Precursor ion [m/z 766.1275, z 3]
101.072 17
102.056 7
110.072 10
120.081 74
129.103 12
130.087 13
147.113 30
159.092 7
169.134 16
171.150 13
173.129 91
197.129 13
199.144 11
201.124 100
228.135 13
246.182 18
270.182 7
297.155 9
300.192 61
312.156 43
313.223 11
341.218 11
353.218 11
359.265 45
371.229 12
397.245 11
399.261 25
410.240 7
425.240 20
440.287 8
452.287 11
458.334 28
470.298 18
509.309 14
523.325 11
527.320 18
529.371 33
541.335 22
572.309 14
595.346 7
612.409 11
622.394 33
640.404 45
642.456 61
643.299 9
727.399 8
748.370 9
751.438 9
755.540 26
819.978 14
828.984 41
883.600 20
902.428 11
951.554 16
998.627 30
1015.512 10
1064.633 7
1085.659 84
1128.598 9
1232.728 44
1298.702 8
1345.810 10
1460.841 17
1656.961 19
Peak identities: 201.124 is b2; 173.129 is a2; 1085.659 is y10; 120.081 is imm. F; 300.192 is b3; 642.456 is y6; 640.404 is b7; 359.265 is y3; 1232.728 is y11; 312.156 is int. PVD; 828.984 is y15++; 529.371 is y5; 622.394 is b7-H2O; 147.113 is y1; 998.627 is y9; 458.334 is y4; 755.540 is y7; 399.261 is b4; 883.600 is y8; 425.240 is int. LPVD; 1656.961 is y15; 246.182 is y2; 527.320 is b6; 470.298 is b5; 1460.841 is y13; 101.072 is imm. Q; 951.554 is b10; 169.134 is int. PV-CO; 572.309 is int. PVDLF; 509.309 is b6-H2O; 819.978 is y15-H2O++; 197.129 is int. PV; 171.150 is int. VV-CO; 228.135 is int. VAG; 130.087 is y1-NH3; 129.103 is y1-H2O; 612.409 is a7; 341.218 is int. VAGL; 199.144 is int. VV; 452.287 is b5-H2O; 1345.810 is y12; 1064.633 is b11; 270.182 is int. VVA
Ranked matches:
1. TVVVAGLPVDLFSDQLLAVLVK - 0.99
Modifications: none
Elemental formula: C108H182N24O30
Calculated mass: 2295.3454 Da
Precursor mass error: +6.7 ppm
Intensity explained: 86%
From protein: RNA-binding protein 43 (RBM43, Q6ZSC3)
Taxon: Homo sapiens
Residues whose order the peaks leave open: T1-V2, P8-V9

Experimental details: Material from Homo sapiens was analysed. Conditions of this sample: strain: U2OS; material: cells; method: Q Exactive HF; fraction: F6. The digest was prepared with trypsin. The spectra were recorded with HCD fragmentation.